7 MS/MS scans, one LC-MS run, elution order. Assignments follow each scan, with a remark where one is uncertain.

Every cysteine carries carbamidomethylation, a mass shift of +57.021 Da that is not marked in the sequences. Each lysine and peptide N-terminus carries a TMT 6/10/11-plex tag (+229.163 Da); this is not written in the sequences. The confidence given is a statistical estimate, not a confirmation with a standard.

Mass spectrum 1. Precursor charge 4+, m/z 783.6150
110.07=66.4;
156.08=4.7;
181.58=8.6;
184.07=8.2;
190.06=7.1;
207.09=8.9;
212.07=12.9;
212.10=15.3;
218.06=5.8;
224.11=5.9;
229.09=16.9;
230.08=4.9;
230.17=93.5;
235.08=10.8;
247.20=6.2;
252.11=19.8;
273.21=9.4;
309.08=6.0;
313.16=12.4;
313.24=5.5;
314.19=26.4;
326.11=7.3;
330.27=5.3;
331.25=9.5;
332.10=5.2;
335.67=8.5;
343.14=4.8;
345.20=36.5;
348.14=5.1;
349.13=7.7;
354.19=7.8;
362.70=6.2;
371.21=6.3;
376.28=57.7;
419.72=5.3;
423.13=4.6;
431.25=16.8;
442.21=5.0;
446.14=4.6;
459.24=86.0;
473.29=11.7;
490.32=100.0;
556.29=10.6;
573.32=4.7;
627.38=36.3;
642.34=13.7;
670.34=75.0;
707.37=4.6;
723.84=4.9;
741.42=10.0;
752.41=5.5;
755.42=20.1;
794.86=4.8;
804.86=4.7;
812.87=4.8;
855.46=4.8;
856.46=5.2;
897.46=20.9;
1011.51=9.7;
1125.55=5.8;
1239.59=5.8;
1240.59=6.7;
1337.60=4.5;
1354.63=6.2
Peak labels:
| m/z | ion |
|---|---|
| 376.28 | y1 +K |
| 490.32 | y2 +N |
| 627.38 | y3 +H |
| 314.19 | y3^2 |
| 741.42 | y4 +N |
| 371.21 | y4^2 |
| 855.46 | y5 +N |
| 345.20 | b1 +D |
| 459.24 | b2 +N |
| 556.29 | b3 +P |
| 670.34 | b4 +N |
| 897.46 | b6 +IN |
| 1011.51 | b7 +N |
| 1125.55 | b8 +N |
| 1239.59 | b9 +N |
| 1354.63 | b10 +N(deam) |
| 473.29 | y2-NH3 |
| 362.70 | y4-NH3^2 |
| 419.72 | y5-NH3^2 |
| 442.21 | b2-NH3 |
| 794.86 | b12-NH3^2 |
| 431.25 | a2 |
| 642.34 | a4 |
| 212.10 | int NP |
| 224.11 | int HN-CO |
| 229.09 | int NN |
| 230.08 | int NN(deam) |
| 252.11 | int HN |
| 343.14 | int NNN |
| 110.07 | imm(H) |
| 230.17 | cleaved tag |
| 1240.59 | b9 13C |
Proposed peptide: DNPNINNNNN(deam)HNNTNNNNNNHNK
Confidence: very low
Other possibilities: DNPNINNNNNHN(deam)NTNNNNNNHNK, very low; DNPNINNNN(deam)NHNNTNNNNNNHNK, very low; DNPNINNNNNHNNTNN(deam)NNNNHNK, very low

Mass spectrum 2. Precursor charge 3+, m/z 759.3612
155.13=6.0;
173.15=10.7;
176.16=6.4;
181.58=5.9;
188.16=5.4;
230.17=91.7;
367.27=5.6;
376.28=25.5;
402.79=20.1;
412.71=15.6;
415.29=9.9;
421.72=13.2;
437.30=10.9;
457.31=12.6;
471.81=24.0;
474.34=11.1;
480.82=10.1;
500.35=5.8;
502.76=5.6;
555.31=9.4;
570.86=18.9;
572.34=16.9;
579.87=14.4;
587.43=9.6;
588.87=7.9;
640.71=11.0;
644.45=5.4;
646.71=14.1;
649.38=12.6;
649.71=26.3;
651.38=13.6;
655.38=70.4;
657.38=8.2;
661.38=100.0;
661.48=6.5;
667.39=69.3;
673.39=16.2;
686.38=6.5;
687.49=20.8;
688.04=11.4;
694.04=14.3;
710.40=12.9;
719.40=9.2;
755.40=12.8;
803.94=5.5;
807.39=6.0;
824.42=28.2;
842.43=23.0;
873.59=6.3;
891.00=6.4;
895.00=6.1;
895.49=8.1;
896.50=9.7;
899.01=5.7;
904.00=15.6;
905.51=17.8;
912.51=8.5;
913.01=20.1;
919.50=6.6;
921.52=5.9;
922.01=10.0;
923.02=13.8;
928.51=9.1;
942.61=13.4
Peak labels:
| m/z | ion |
|---|---|
| 376.28 | y1 +K |
| 367.27 | y2^2 +K |
| 402.79 | y3^2 +A |
| 457.31 | b2 +AR |
| 572.34 | b3 +D |
| 686.38 | b5 +GG |
| 873.59 | y4-H3PO4 |
| 437.30 | y4-H3PO4^2 |
| 480.82 | y5-H3PO4^2 |
| 555.31 | b3-NH3 |
| 755.40 | b6-H2O |
| 842.43 | b7-H3PO4 |
| 421.72 | b7-H3PO4^2 |
| 230.17 | cleaved tag |
Proposed peptide: ARDGGSS(ph)PT(ph)SS(ph)AKK
Confidence: low
Other possibilities: ARDGGSS(ph)PTS(ph)S(ph)AKK, very low; ARDGGS(ph)SPT(ph)SS(ph)AKK, very low; ARDGGS(ph)SPTS(ph)S(ph)AKK, very low
These differ only in where the modification sits.
Source protein: Probable ATP-dependent 6-phosphofructokinase (PF3D7_0915400, Q8I2Z8); Protein's organism: Plasmodium falciparum

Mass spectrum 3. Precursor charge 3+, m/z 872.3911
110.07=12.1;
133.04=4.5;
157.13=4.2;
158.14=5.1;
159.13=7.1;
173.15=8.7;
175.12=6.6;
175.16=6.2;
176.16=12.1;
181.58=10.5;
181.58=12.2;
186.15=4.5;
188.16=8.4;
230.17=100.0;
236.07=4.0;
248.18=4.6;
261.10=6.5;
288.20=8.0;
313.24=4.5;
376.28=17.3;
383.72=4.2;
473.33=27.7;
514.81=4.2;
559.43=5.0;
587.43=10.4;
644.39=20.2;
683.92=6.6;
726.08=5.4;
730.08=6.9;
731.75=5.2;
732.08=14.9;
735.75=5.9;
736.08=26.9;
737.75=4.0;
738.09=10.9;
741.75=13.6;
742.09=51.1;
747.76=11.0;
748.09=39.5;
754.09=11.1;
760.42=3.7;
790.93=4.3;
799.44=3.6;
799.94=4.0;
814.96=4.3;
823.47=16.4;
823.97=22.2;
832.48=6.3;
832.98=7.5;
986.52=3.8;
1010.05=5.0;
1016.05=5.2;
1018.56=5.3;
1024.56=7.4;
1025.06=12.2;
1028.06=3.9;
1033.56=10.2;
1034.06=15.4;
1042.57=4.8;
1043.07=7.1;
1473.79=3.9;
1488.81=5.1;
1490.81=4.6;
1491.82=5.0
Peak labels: none
Proposed peptide: unknown

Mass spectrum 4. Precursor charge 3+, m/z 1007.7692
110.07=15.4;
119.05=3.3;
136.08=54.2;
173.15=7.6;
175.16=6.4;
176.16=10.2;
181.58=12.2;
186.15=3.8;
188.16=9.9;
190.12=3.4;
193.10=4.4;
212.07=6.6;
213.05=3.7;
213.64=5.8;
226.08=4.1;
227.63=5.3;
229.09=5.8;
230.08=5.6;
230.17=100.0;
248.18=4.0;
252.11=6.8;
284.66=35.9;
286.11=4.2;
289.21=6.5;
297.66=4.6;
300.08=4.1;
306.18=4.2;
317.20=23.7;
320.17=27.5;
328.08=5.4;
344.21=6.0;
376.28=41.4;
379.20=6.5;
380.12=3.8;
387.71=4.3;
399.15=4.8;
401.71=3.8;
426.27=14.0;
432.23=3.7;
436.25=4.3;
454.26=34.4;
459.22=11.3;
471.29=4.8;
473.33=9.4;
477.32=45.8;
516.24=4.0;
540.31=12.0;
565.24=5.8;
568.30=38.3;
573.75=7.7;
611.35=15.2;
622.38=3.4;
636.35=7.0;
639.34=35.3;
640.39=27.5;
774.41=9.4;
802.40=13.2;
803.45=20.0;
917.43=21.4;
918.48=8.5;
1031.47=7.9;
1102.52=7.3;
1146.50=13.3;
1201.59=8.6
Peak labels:
| m/z | ion |
|---|---|
| 376.28 | y1 +K |
| 477.32 | y2 +T |
| 640.39 | y3 +Y |
| 803.45 | y4 +Y |
| 918.48 | y5 +D |
| 317.20 | b1 +S |
| 454.26 | b2 +H |
| 227.63 | b2^2 |
| 568.30 | b3 +N |
| 284.66 | b3^2 |
| 639.34 | b4 +A |
| 320.17 | b4^2 |
| 802.40 | b5 +Y |
| 401.71 | b5^2 |
| 917.43 | b6 +D |
| 459.22 | b6^2 |
| 1031.47 | b7 +N |
| 516.24 | b7^2 |
| 1146.50 | b8 +D |
| 573.75 | b8^2 |
| 622.38 | y3-H2O |
| 1102.52 | y7-H3PO4 |
| 1201.59 | y8-H3PO4 |
| 436.25 | b2-H2O |
| 565.24 | b8-NH3^2 |
| 289.21 | a1 |
| 426.27 | a2 |
| 540.31 | a3 |
| 611.35 | a4 |
| 774.41 | a5 |
| 229.09 | int NN |
| 230.08 | int DN |
| 252.11 | int HN |
| 286.11 | int NNG |
| 110.07 | imm(H) |
| 136.08 | imm(Y) |
| 230.17 | cleaved tag |
Proposed peptide: SHNAYDNDQNNGYVS(ph)DDYYTK
Confidence: very high
Modifications: phosphorylation on S15; Mass error: -0.3 ppm; Matched intensity: 82%; Cleavages seen: 13 of 20; Source protein: Kelch domain-containing protein, putative (PF3D7_1468100, Q8IKF6); Protein's organism: Plasmodium falciparum; Cleavage: one end was not made by the enzyme

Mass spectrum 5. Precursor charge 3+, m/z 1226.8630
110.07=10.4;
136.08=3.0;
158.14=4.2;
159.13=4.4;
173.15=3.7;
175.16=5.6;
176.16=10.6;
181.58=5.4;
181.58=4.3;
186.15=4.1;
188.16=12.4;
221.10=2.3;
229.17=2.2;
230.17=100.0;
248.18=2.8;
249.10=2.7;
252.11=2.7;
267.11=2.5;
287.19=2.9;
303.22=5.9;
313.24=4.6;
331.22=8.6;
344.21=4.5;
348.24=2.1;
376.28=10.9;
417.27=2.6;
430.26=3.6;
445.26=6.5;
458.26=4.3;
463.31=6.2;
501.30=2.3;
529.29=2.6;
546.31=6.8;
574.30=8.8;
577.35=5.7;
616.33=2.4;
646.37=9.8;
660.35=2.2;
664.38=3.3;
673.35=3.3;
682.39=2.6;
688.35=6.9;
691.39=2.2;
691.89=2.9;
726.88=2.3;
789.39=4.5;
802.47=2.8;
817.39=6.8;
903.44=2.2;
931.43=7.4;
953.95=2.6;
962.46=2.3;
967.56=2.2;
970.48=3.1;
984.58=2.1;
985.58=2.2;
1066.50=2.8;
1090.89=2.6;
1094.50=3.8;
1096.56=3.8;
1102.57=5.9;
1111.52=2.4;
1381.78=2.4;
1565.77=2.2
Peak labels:
| m/z | ion |
|---|---|
| 376.28 | y1 +K |
| 463.31 | y2 +S |
| 577.35 | y3 +N |
| 331.22 | b1 +T |
| 445.26 | b2 +N |
| 574.30 | b3 +E |
| 688.35 | b4 +N |
| 817.39 | b5 +E |
| 931.43 | b6 +N |
| 1094.50 | b7 +Y |
| 962.46 | b12^2 |
| 646.37 | y4-H3PO4 |
| 802.47 | y5-H3PO4 |
| 953.95 | b12-NH3^2 |
| 303.22 | a1 |
| 417.27 | a2 |
| 546.31 | a3 |
| 660.35 | a4 |
| 789.39 | a5 |
| 903.44 | a6 |
| 1066.50 | a7 |
| 136.08 | imm(Y) |
| 230.17 | cleaved tag |
Proposed peptide: TNENENYKENNDS(ph)S(ph)IQS(ph)IRS(ph)NSK
Confidence: high
Modifications: phosphorylation on S13, phosphorylation on S14, phosphorylation on S17 and phosphorylation on S20; Mass error: +0.4 ppm; Matched intensity: 59%; Cleavages seen: 11 of 22; Source protein: Coronin (PF3D7_1251200, Q8I4S2); Protein's organism: Plasmodium falciparum

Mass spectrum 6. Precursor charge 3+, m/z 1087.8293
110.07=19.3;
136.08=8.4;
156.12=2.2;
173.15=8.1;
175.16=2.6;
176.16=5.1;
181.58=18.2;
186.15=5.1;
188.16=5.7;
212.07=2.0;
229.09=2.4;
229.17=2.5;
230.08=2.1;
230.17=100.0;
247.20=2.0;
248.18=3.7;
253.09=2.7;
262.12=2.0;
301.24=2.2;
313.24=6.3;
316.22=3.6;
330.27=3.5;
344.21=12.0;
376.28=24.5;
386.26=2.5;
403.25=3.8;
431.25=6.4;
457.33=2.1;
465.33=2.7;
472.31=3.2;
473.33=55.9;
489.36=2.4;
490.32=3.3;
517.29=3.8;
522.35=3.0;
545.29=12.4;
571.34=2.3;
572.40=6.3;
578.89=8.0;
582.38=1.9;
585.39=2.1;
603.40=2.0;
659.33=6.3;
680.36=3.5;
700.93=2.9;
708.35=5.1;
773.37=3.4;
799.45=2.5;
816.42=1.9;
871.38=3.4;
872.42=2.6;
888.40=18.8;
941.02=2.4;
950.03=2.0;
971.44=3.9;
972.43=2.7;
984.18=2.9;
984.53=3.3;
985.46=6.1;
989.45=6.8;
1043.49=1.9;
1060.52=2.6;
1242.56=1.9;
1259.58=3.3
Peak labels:
| m/z | ion |
|---|---|
| 376.28 | y1 +K |
| 473.33 | y2 +P |
| 572.40 | y3 +V |
| 465.33 | y4^2 +K |
| 522.35 | y5^2 +N |
| 578.89 | y6^2 +I |
| 700.93 | y8^2 +ED |
| 344.21 | b1 +N |
| 431.25 | b2 +S |
| 545.29 | b3 +N |
| 659.33 | b4 +N |
| 773.37 | b5 +N |
| 888.40 | b6 +D |
| 989.45 | b7 +T |
| 1259.58 | b10 +VGN |
| 871.38 | b6-NH3 |
| 971.44 | b7-H2O |
| 972.43 | b7-NH3 |
| 1242.56 | b10-NH3 |
| 316.22 | a1 |
| 403.25 | a2 |
| 517.29 | a3 |
| 229.09 | int NN |
| 230.08 | int ND |
| 457.33 | int KV |
| 472.31 | int NK |
| 585.39 | int INK |
| 230.17 | cleaved tag |
Proposed peptide: NSNNNDTVGNS(ph)S(ph)S(ph)TEDINKVPK
Confidence: very low
Other possibilities: NSNNNDTVGNS(ph)S(ph)ST(ph)EDINKVPK, very low; NSNNNDTVGNSS(ph)S(ph)T(ph)EDINKVPK, very low; NSNNNDTVGNS(ph)SS(ph)T(ph)EDINKVPK, very low
These differ only in where the modification sits.
Source protein: GYF domain-containing protein (PF3D7_0604500, C6KSP3); Protein's organism: Plasmodium falciparum

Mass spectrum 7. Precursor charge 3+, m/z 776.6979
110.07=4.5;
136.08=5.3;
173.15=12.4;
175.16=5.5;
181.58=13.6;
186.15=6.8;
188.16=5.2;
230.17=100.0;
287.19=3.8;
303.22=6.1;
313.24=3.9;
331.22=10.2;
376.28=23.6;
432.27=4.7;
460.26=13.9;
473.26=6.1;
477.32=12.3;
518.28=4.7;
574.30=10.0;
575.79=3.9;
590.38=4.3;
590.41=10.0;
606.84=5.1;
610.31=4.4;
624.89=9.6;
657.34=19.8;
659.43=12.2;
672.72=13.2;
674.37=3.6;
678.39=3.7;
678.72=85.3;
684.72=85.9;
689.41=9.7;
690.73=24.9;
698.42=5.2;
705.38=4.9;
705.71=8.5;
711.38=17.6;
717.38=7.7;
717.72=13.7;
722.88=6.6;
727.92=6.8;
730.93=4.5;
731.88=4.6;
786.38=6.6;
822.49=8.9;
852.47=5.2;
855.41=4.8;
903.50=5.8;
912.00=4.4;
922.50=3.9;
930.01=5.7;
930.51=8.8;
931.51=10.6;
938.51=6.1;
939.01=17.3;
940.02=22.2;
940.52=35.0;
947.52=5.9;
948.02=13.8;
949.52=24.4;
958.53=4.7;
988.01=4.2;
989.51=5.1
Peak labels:
| m/z | ion |
|---|---|
| 376.28 | y1 +K |
| 477.32 | y2 +T |
| 590.41 | y3 +L |
| 331.22 | b1 +T |
| 460.26 | b2 +E |
| 574.30 | b3 +N |
| 287.19 | y3-NH3^2 |
| 659.43 | y4-H3PO4 |
| 822.49 | y5-H3PO4 |
| 590.38 | y6-H3PO4^2 |
| 657.34 | b4-H3PO4 |
| 786.38 | b5-H3PO4 |
| 303.22 | a1 |
| 432.27 | a2 |
| 136.08 | imm(Y) |
| 230.17 | cleaved tag |
Proposed peptide: TENT(ph)ES(ph)KYS(ph)LTK
Confidence: very high
Modifications: phosphorylation on T4, phosphorylation on S6 and phosphorylation on S9; Mass error: +0.4 ppm; Matched intensity: 30%; Cleavages seen: 6 of 11; Source protein: Nucleoside transporter 2 (PF3D7_0824400, Q8IB78); Protein's organism: Plasmodium falciparum

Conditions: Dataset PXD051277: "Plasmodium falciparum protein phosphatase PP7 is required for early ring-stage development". Taxonomy: Plasmodium falciparum 3D7. The sample: strain: 3D7 DiCre PP7-HA:loxP; material: schizonts (saponin-lysed parasite pellet); medium: RPMI 1640 with Albumax II in human erythrocytes; extract: SMOAC phosphopeptide enrichment, basic reversed-phase fractionation; tmt channels: vehicle (DMSO) vs rapamycin-induced PP7 disruption, 5 each; fraction: fraction 4. Peptides were generated by digestion with trypsin. The instrument in this experiment was Orbitrap Eclipse; ions were fragmented by HCD.